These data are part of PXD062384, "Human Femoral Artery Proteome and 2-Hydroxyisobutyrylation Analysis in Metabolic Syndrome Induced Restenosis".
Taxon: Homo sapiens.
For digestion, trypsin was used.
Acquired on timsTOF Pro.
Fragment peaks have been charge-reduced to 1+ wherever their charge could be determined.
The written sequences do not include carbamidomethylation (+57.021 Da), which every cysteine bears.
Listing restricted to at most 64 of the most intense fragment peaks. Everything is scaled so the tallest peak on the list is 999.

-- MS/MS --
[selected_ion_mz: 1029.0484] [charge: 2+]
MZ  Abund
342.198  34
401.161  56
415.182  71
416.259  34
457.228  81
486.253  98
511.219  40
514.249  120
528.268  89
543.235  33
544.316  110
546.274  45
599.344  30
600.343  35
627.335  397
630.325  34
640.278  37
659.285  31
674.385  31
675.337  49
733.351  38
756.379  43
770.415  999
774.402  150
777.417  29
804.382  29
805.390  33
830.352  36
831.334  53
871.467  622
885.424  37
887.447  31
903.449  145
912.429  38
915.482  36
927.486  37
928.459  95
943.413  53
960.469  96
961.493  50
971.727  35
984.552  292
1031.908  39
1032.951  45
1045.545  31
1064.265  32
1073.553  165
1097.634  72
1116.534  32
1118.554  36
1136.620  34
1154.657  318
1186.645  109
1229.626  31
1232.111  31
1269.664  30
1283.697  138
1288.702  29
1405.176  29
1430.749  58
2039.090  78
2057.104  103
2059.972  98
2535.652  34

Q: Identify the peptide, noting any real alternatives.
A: VADDLLFEGLLTPEGAQIR (prob. 99%)

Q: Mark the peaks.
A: b4 401.16, internal-ADDL 415.18, y3 416.26, internal-DDLL 457.23, a5 486.25, b5 514.25, y5 544.32, a6 599.34, b6 627.34, y7 770.42, b7 774.40, y8 871.47, b8-H2O 885.42, b8 903.45, b9 960.47, y9 984.55, b10 1073.55, y10 1097.63, y11 1154.66, b11 1186.65, b12-H2O 1269.66, y12 1283.70, y13 1430.75, precursor 2057.10

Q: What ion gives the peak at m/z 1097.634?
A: The ion y10 accounts for m/z 1097.634: the last 10 residues (LLTPEGAQIR), charge 1+.

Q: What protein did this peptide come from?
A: Spectrin alpha chain, erythrocytic 1 (SPTA1, P02549), residues 1140 to 1158.

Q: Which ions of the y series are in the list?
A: y3, y5, y7, y8, y9, y10, y11, y12 and y13.